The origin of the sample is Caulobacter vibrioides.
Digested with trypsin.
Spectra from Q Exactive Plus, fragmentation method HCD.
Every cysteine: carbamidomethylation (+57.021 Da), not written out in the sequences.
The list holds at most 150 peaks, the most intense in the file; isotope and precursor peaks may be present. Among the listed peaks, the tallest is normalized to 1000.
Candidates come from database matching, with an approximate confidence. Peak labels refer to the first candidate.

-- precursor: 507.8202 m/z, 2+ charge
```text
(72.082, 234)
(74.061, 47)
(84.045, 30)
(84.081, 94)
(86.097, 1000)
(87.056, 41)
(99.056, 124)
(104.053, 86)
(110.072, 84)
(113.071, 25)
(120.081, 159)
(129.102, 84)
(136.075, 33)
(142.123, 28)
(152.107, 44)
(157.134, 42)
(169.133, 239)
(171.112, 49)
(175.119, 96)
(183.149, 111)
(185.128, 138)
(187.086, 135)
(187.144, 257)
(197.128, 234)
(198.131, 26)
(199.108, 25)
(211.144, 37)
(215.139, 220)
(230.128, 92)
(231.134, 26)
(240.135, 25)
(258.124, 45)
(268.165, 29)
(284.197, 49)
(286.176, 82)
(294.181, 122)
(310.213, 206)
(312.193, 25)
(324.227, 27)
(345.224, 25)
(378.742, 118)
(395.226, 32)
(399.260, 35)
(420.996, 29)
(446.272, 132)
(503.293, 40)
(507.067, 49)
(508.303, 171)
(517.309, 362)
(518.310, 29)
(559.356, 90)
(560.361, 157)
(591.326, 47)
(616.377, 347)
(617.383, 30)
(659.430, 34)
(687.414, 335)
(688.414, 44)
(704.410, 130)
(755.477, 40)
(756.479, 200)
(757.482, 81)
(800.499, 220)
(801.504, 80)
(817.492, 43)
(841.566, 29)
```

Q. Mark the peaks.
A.
345.22,y3
446.27,y4
517.31,y5
616.38,y6
687.41,y7
800.50,y8
215.14,b2
399.26,b4
197.13,b2-H2O
310.21,b3-H2O
187.14,a2
157.13,internal-LA-CO
171.11,internal-AV
185.13,internal-LA
268.17,internal-TLA-H2O
284.20,internal-LAV
286.18,internal-TLA
72.08,imm(V)
74.06,imm(T)
86.10,imm(L/I)
198.13,b2-H2O M+1
518.31,y5 M+1
617.38,y6 M+1
688.41,y7 M+1
801.50,y8 M+1

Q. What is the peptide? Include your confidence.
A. LTLAVATGRL
Chance of being right: 99%